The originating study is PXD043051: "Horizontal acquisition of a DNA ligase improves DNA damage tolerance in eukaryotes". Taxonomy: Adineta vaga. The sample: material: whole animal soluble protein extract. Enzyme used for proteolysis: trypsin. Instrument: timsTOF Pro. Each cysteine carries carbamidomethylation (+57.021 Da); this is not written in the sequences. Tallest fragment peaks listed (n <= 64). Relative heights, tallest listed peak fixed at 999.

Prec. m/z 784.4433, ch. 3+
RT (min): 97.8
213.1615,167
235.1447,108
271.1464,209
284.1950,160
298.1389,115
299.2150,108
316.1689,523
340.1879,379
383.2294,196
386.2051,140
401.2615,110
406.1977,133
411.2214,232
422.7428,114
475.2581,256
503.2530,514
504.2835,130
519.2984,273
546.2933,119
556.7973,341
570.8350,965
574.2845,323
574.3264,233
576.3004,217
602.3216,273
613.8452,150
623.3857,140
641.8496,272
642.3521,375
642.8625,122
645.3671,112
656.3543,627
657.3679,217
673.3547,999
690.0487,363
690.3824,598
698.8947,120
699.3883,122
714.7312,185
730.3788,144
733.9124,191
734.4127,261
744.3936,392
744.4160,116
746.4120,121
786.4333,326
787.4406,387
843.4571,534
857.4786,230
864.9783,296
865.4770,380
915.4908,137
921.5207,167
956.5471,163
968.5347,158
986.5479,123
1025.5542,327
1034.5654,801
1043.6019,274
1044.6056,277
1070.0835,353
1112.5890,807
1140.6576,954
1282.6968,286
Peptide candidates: unassigned